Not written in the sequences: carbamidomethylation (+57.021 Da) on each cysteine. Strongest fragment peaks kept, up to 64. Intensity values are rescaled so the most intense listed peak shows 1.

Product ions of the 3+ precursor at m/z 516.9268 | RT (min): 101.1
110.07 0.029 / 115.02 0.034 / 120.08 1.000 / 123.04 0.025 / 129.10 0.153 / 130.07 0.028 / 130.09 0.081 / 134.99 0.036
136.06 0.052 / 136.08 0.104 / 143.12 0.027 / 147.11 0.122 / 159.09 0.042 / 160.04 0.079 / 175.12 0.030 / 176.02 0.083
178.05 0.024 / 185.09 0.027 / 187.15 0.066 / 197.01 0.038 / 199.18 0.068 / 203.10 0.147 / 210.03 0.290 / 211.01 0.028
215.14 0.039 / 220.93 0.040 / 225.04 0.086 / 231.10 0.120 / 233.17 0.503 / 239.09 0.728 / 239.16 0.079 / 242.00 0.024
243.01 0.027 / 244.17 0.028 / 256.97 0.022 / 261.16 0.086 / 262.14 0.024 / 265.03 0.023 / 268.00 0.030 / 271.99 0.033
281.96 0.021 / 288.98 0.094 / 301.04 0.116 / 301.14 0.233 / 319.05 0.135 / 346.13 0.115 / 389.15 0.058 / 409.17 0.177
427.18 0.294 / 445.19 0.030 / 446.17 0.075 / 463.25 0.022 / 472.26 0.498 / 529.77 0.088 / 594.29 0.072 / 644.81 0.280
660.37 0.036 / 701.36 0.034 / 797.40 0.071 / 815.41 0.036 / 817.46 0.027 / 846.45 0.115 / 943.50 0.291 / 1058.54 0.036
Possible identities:
1) FLTEDPWERLDK	confident
PTMs: none
Chemical formula: C71H105N17O22
Theoretical neutral mass: 1547.7620 Da
Error: -2.2 ppm
Share of listed intensity explained: 54%
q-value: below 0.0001
Precursor neutral mass: 1547.759 Da
Residues whose order the peaks leave open: E8-L10
Matched peaks:
- 147.11: y1
- 262.14: y2
- 660.37: y5
- 846.45: y6
- 943.50: y7
- 472.26: y7^2+
- 1058.54: y8
- 529.77: y8^2+
- 594.29: y9^2+
- 644.81: y10^2+
- 701.36: y11^2+
- 261.16: b2
- 129.10: y1-H2O
- 130.09: y1-NH3
- 463.25: y7-H2O^2+
- 233.17: a2
- 187.15: internal LT-CO
- 203.10: internal TE-CO
- 215.14: internal LT
- 231.10: internal TE
- 346.13: internal TED
- 797.40: internal PWERLD
- 120.08: F immonium
- 159.09: W immonium

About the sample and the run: Proteins were cut into peptides with trypsin. Data were collected on Q Exactive.